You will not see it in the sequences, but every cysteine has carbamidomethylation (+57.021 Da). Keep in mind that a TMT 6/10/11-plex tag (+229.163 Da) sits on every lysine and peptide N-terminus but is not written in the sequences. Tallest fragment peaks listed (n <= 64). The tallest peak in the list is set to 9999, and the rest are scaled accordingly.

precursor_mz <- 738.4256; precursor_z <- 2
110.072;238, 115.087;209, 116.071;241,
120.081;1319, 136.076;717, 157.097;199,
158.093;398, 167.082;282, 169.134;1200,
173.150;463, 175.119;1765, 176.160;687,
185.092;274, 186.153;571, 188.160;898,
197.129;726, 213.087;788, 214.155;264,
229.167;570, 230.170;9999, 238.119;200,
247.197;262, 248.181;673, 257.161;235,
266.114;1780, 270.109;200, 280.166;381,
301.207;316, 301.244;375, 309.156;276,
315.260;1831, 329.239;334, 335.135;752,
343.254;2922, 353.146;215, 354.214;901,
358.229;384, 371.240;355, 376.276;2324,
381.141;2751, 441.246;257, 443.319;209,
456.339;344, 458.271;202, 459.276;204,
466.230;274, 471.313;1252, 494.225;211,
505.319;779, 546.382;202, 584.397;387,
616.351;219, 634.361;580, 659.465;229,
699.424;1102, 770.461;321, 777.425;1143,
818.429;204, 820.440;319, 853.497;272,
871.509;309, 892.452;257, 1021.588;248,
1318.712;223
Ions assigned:
ion	m/z
y1	175.119
y3	371.240
y4	458.271
y7	777.425
y8	892.452
b1	343.254
b2	471.313
b3	584.397
b4	699.424
b5	770.461
b6	871.509
y1-NH3	158.093
y2-NH3	257.161
y3-NH3	354.214
y4-NH3	441.246
b6-H2O	853.497
a1	315.260
a2	443.319
imm F	120.081
whole tag	230.170
Likeliest peptide: LQLDATFSPVR
Confidence in the match: confident
Monoisotopic mass: 1474.8347 Da | Error: +1.3 ppm | Observed mass: 1474.837 Da | Order taken from the database: P9-V10

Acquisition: enzyme=trypsin. Data were collected with HCD fragmentation on Q Exactive HF.